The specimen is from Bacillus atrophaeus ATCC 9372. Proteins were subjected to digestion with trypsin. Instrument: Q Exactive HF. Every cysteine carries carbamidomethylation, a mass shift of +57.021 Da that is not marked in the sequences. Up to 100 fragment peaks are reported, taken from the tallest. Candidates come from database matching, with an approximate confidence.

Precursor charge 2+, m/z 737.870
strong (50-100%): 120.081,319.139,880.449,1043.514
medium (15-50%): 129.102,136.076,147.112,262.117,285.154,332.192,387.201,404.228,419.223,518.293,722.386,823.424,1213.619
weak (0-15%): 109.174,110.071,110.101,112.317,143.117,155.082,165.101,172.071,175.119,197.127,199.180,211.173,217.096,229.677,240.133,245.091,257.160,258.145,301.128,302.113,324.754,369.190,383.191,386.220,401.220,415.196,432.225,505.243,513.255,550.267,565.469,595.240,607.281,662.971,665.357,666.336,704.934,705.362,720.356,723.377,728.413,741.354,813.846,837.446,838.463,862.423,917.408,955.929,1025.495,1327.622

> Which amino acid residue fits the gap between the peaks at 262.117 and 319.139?
Difference 57.022, in line with glycine (G) (residue mass 57.021).

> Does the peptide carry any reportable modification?
The answer is no.

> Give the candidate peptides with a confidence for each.
FNGLYGTGFVSGQK (almost certain, 99%)

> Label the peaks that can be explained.
1043.514 y10
319.139 b3
880.449 y9
120.081 immonium F
262.117 b2
419.223 y4
136.076 immonium Y
722.386 y7
1213.619 y12
129.102 y1-H2O
518.293 y5
823.424 y8
285.154 internal NGL
404.228 a4
147.112 y1
332.192 y3
301.128 b3-H2O
1025.495 y10-H2O
172.071 internal NG
665.357 y6
245.091 b2-NH3
432.225 b4
415.196 b4-NH3
258.145 y2-NH3
257.160 y2-H2O
302.113 b3-NH3
513.255 y10-H2O²⁺
705.362 y7-NH3